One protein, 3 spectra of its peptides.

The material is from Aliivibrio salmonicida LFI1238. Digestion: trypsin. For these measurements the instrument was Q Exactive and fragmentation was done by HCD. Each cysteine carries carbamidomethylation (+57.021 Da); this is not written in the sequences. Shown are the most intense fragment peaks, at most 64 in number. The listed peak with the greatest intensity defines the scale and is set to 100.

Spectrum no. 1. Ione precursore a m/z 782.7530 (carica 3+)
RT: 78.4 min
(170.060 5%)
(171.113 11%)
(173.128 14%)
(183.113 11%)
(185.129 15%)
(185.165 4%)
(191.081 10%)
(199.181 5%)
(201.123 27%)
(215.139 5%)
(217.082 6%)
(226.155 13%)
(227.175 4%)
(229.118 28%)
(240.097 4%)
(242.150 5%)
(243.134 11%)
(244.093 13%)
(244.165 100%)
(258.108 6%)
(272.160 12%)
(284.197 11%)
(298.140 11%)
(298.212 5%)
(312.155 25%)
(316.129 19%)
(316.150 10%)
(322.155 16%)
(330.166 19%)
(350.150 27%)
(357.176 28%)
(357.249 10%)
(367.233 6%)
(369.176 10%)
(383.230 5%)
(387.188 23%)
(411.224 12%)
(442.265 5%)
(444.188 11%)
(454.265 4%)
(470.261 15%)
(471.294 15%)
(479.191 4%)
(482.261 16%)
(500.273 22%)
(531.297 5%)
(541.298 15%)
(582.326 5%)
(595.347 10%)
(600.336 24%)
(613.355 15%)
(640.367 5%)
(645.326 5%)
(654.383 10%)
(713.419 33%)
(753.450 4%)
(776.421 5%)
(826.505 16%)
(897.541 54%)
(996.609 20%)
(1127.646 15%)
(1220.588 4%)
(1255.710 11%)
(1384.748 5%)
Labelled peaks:
m/z 244.17: y2 +PK
m/z 357.25: y3 +I
m/z 471.29: y4 +N
m/z 600.34: y5 +E
m/z 713.42: y6 +L
m/z 826.51: y7 +I
m/z 897.54: y8 +A
m/z 996.61: y9 +V
m/z 1127.65: y10 +M
m/z 1255.71: y11 +Q
m/z 1384.75: y12 +E
m/z 229.12: b2 +ID
m/z 330.17: b3 +T
m/z 500.27: b5 +VA
m/z 613.36: b6 +L
m/z 776.42: b7 +Y
m/z 226.16: y2-18
m/z 454.27: y4-17
m/z 582.33: y5-18
m/z 312.16: b3-18
m/z 411.22: b4-18
m/z 482.26: b5-18
m/z 595.35: b6-18
m/z 201.12: a2
m/z 171.11: internal VA
m/z 185.13: internal AL
m/z 199.18: internal IL-28
m/z 215.14: internal LE-28
m/z 217.08: internal DT
m/z 227.18: internal IL
m/z 240.10: internal EQ-18
m/z 243.13: internal LE
m/z 244.09: internal EN
m/z 258.11: internal EQ
m/z 272.16: internal TVA
m/z 284.20: internal VAL
m/z 298.14: internal DTV-18
m/z 298.21: internal AIL
m/z 316.13: internal WE
m/z 316.15: internal DTV
m/z 322.16: internal YW-28
m/z 350.15: internal YW
m/z 357.18: internal LEN
m/z 387.19: internal DTVA
m/z 444.19: internal WEQ
m/z 470.26: internal ILEN
m/z 479.19: internal YWE
Candidate sequences:
1. IDTVALYWEQMVAILENIPK - high, 99%

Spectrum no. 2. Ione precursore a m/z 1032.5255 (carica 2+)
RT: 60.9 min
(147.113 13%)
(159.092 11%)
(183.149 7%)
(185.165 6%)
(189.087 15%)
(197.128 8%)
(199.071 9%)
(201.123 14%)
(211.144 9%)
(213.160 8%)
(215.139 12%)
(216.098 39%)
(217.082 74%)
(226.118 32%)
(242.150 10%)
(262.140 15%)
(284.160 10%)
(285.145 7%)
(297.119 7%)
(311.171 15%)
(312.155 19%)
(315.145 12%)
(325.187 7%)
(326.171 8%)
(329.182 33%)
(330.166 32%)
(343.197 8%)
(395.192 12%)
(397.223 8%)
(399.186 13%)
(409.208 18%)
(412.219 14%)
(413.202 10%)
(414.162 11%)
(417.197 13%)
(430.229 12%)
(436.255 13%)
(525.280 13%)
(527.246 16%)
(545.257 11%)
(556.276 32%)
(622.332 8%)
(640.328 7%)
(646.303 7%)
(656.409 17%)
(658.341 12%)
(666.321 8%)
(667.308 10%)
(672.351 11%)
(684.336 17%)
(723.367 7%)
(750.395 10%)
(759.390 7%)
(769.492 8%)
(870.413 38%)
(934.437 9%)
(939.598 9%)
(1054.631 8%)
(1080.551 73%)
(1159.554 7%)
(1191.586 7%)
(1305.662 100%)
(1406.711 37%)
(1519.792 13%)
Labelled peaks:
m/z 147.11: y1 +K
m/z 262.14: y2 +D
m/z 409.21: y3 +F
m/z 556.28: y4 +F
m/z 684.34: y5 +Q
m/z 870.41: y6 +W
m/z 1080.55: y8 +PI
m/z 1305.66: y10 +PQ
m/z 1406.71: y11 +T
m/z 1519.79: y12 +L
m/z 217.08: b2 +SE
m/z 330.17: b3 +I
m/z 417.20: b4 +S
m/z 545.26: b5 +Q
m/z 658.34: b6 +L
m/z 759.39: b7 +T
m/z 666.32: y5-18
m/z 667.31: y5-17
m/z 1191.59: y9-17
m/z 199.07: b2-18
m/z 312.16: b3-18
m/z 399.19: b4-18
m/z 527.25: b5-18
m/z 640.33: b6-18
m/z 189.09: a2
m/z 183.15: internal PI-28
m/z 197.13: internal LT-18
m/z 201.12: internal IS
m/z 211.14: internal PI
m/z 215.14: internal LT
m/z 216.10: internal SQ
m/z 226.12: internal PQ
m/z 242.15: internal QL
m/z 311.17: internal ISQ-18
m/z 315.15: internal WQ
m/z 325.19: internal QLT-18
m/z 329.18: internal ISQ
m/z 343.20: internal QLT
m/z 397.22: internal PIW
m/z 430.23: internal SQLT
m/z 436.26: internal PQPI
m/z 525.28: internal QPIW
m/z 622.33: internal PQPIW
m/z 672.35: internal PIWQF
m/z 750.40: internal PQPIWQ
m/z 159.09: immonium W
Candidate sequences:
1. SEISQLTPQPIWQFFDK - high, 99%

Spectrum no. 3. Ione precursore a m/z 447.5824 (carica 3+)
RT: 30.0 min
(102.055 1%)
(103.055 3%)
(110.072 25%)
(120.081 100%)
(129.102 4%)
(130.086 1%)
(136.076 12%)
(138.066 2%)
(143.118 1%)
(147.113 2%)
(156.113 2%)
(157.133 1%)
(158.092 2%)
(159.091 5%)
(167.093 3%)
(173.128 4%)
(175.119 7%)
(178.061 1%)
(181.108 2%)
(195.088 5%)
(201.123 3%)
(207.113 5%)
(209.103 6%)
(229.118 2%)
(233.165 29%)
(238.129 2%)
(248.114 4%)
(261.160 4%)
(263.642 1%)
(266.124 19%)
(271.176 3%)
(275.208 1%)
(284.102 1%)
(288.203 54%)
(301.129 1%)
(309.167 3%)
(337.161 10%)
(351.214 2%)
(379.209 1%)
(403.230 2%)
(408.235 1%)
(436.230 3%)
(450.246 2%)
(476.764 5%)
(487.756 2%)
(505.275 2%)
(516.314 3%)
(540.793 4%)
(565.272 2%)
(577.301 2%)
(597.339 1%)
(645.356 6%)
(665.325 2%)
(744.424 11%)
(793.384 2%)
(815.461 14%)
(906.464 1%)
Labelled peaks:
m/z 175.12: y1 +R
m/z 288.20: y2 +L
m/z 403.23: y3 +D
m/z 516.31: y4 +L
m/z 645.36: y5 +E
m/z 744.42: y6 +V
m/z 815.46: y7 +A
m/z 408.24: y7^2
m/z 476.76: y8^2 +H
m/z 505.28: y9^2 +G
m/z 540.79: y10^2 +A
m/z 597.34: y11^2 +L
m/z 261.16: b2 +FL
m/z 263.64: b5^2 +AGH
m/z 158.09: y1-17
m/z 271.18: y2-17
m/z 233.17: a2
m/z 167.09: internal GH-28
m/z 181.11: internal HA-28
m/z 195.09: internal GH
m/z 201.12: internal VE-28
m/z 209.10: internal HA
m/z 229.12: internal VE
m/z 266.12: internal AGH
m/z 337.16: internal AGHA
m/z 379.21: internal LAGH
m/z 102.06: immonium E
m/z 110.07: immonium H
m/z 120.08: immonium F
Candidate sequences:
1. FLAGHAVELDLR - high, 99%

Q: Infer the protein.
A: Cytosol non-specific dipeptidase (VSAL_I0973, B6EIE7).

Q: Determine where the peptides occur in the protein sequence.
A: SEISQLTPQPIWQFFDK (2-18), FLAGHAVELDLR (234-245), IDTVALYWEQMVAILENIPK (464-483).

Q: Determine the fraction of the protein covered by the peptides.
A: Sequence coverage is 10% (49 of 484 residues).